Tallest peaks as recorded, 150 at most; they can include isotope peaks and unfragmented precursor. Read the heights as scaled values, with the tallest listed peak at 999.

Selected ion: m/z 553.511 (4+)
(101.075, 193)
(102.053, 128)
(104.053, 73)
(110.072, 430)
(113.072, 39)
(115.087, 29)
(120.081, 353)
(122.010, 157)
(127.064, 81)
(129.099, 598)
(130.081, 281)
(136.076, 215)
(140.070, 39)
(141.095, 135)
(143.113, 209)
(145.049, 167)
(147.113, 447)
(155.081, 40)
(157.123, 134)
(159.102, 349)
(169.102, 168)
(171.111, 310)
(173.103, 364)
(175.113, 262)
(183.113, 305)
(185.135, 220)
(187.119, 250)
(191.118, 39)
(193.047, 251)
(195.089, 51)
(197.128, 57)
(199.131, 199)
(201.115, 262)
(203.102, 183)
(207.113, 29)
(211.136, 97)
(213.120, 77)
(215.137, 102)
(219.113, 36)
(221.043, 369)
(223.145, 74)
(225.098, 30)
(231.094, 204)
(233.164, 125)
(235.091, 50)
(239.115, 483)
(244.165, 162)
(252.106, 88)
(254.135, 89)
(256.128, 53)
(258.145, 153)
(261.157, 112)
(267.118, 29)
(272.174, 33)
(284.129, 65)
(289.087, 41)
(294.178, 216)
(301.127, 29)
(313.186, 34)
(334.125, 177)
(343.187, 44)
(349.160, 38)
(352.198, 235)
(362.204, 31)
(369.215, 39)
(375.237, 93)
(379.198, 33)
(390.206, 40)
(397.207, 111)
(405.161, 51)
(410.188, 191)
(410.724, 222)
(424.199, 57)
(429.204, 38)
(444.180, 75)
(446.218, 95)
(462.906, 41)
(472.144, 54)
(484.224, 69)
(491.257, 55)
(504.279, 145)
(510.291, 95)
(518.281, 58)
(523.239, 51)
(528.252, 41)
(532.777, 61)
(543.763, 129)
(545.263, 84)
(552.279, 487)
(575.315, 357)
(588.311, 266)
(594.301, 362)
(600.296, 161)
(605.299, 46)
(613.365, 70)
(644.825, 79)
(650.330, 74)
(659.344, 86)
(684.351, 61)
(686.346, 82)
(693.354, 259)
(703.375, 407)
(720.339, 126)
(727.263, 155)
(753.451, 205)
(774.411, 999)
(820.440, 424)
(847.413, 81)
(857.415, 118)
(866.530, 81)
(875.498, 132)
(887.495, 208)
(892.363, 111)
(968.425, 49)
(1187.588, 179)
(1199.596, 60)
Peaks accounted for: 147.113 y1 +K, 518.281 y4 +ELE, 720.339 y6 +SD, 857.415 y7 +H, 429.204 y7++, 543.763 y9++ +TQ, 1199.596 y10 +L, 600.296 y10++, 693.354 y12++ +SV, 221.043 b2 +C(mmts)A, 472.144 b4 +NH, 727.263 b7 +PSA, 968.425 b18++, 258.145 y2-H2O, 484.224 y8-H2O++, 684.351 y12-H2O++, 405.161 b8-NH3++, 122.010 a1, 193.047 a2, 110.072 immonium H
Top hit: C(mmts)ANHPSAVSVLTQHSDELEK
Estimated probability: 0.99
Modifications: methylthio (MMTS) blocking on C1 | Bond coverage: 11 of 19 | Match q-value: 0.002 | Species: Gallus gallus | Precursor neutral mass: 2210.015 Da | Stretches of unproven order: C1-A2, N3-H4, P5-A7, S9-V10, T12-Q13, S15-D16, E17-L18

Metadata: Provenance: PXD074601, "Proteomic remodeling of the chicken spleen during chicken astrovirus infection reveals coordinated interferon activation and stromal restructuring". The sample originates from Gallus gallus. Experimental condition: strain: specific-pathogen-free White Leghorn; material: spleen; time: 4 days post-infection. The protease here was trypsin. The measurements were made on Q Exactive.